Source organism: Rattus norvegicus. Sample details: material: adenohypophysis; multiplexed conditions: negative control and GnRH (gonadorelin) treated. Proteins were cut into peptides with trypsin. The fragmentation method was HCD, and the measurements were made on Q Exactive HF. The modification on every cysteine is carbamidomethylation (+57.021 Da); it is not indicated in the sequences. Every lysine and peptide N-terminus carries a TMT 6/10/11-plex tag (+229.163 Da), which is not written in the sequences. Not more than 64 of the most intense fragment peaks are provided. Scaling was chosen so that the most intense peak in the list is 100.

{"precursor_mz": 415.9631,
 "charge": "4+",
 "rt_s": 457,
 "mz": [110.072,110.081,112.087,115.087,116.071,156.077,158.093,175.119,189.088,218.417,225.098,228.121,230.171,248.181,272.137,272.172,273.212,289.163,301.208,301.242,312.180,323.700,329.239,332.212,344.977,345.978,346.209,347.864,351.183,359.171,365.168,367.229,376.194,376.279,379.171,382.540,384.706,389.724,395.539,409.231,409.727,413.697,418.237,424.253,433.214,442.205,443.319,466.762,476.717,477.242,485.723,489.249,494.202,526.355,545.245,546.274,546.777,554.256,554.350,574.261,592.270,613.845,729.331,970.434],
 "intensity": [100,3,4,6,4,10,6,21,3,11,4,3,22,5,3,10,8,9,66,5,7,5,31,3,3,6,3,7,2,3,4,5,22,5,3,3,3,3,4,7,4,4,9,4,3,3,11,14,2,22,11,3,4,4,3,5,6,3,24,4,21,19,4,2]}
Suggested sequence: VPQHSGPHDTSGGR [fairly confident]
Modifications: only the fixed ones
Molecular formula: C66[13C]4H110N23[15N]O23
Monoisotopic mass: 1659.8280 Da
Precursor error: -2.8 ppm
Protein: RNA polymerase II subunit A C-terminal domain phosphatase (Ctdp1, A0A0G2K0J7)
Organism: Rattus norvegicus
Order taken from the database: P2-Q3
Ions assigned:
- 110.072: imm. H
- 112.087: imm. R-NH3
- 158.093: y1-NH3
- 175.119: y1
- 189.088: internal TS
- 225.098: internal HS
- 230.171: intact tag
- 272.137: y3-NH3
- 289.163: y3
- 301.242: a1
- 329.239: b1
- 346.209: b4²⁺
- 359.171: y4-NH3
- 365.168: y7²⁺
- 376.194: y4
- 379.171: internal HSGP
- 389.724: b5²⁺
- 395.539: b9³⁺
- 409.231: b6-H2O²⁺
- 409.727: b6-NH3²⁺
- 413.697: y8²⁺
- 418.237: b6²⁺
- 442.205: y9²⁺
- 466.762: b7²⁺
- 476.717: y10-H2O²⁺
- 477.242: y5
- 485.723: y10²⁺
- 526.355: a3
- 545.245: y11-H2O²⁺
- 554.256: y11²⁺
- 554.350: b3
- 574.261: y6-H2O
- 592.270: y6
- 729.331: y7
- 970.434: y10